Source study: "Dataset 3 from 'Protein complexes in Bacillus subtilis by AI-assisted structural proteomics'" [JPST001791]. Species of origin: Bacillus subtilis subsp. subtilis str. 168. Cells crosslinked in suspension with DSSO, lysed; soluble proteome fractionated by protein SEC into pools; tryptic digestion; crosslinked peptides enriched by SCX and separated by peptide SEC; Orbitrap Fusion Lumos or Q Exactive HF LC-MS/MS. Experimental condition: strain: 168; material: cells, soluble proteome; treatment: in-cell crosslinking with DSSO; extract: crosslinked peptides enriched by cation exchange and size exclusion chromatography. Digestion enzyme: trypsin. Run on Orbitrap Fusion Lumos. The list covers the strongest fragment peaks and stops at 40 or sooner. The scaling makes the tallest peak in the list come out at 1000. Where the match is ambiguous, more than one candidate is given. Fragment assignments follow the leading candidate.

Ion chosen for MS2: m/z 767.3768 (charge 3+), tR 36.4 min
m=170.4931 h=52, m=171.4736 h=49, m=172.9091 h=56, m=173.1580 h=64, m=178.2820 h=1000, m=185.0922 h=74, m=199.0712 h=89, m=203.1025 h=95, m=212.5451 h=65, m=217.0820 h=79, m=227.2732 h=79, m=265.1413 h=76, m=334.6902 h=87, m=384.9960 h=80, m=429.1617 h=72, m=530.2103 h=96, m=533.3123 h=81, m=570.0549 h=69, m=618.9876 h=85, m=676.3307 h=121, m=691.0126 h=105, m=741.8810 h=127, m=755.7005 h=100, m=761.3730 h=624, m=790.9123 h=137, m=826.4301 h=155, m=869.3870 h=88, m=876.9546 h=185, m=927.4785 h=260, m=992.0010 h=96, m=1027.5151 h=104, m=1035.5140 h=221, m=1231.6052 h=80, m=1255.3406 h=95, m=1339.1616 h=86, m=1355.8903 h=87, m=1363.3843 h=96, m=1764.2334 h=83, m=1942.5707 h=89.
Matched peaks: 1231.6052 [y11], 790.9123 [y14++], 826.4301 [y15++], 876.9546 [y16++], 927.4785 [y17++], 992.0010 [y18++], 1035.5140 [y19++], 429.1617 [b4-H2O], 530.2103 [b5-H2O], 203.1025 [a2], 761.3730 [p-H2O+++], 199.0712 [internal SE-H2O], 217.0820 [internal SE]
Peptide call: ETSETTAVLHSHDYANNGLLK - probable
Modified residues: none | Chemical formula: C98H154N28O36 | Calculated monoisotopic mass: 2299.1081 Da | Error: +0.2 ppm | Explained intensity: 41% | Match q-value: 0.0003 | Taxon: Bacillus subtilis | Neutral mass: 2299.109 Da